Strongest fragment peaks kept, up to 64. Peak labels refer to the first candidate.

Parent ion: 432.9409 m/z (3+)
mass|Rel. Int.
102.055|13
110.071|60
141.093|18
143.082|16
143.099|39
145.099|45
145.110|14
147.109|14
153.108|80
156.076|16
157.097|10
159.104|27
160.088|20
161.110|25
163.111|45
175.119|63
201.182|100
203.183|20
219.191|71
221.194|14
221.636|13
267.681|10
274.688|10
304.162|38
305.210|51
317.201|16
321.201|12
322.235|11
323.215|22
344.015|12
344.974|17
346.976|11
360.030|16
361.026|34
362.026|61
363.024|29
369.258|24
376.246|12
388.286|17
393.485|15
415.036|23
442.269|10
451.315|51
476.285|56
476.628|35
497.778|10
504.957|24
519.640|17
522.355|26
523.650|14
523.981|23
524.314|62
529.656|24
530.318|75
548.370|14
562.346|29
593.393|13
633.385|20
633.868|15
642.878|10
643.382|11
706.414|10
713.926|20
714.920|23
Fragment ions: 102.055 Imm-E, 305.210 cleaved tag, 317.201 b3++, 451.315 y1+, 522.355 y2+, 562.346 b2+, 593.393 y3+, 633.385 b3+
Proposed sequence: K[+304.2054]EAAAAK[+304.2054]
Confidence in the match: long shot, 30%
Competing matches: anything else (likely, 70%)
Neutral mass: 1295.801 Da

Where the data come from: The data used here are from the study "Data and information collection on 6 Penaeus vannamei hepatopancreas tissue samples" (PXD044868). The biological source of the sample is Penaeus vannamei. Experimental condition: material: hepatopancreas; treatment: white spot syndrome virus infection; time: 12 h post infection. Proteolysis was carried out with trypsin. MS instrument: Q Exactive HF.